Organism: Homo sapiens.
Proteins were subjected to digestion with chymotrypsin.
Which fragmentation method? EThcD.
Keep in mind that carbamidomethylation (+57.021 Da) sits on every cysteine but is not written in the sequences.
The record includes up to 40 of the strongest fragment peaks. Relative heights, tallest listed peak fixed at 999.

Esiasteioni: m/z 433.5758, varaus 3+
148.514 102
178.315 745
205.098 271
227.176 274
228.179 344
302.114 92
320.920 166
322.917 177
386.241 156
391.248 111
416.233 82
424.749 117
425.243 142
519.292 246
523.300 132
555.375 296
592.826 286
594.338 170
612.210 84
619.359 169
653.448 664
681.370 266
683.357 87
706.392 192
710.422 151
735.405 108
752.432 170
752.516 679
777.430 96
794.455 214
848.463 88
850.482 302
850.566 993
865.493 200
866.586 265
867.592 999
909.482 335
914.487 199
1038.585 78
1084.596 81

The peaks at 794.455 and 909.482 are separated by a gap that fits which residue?
A difference of 115.027 is observed; it matches aspartate (D), residue mass 115.027.

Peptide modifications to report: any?
No, nothing to report.

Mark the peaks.
z3 +KFL (391.248), z5 +LD (619.359), z6 +S (706.392), z8 +HA (914.487), z10 +AV (1084.596), b8 (777.430), c4 (386.241), c5 +H (523.300), c6 +A (594.338), c7 +S (681.370), c8 +L (794.455), c9 +D (909.482), c10^2 +K (519.292), c11^2 +F (592.826)

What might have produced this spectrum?
TPAVHASLDKFL
Match probability: 0.99

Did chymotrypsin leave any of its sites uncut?
2 left uncut: after L8 and F11.

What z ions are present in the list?
z3, z5, z6, z8 and z10.

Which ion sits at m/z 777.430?
The signal at m/z 777.430 corresponds to b8, namely the first 8 residues (TPAVHASL), charge 1+.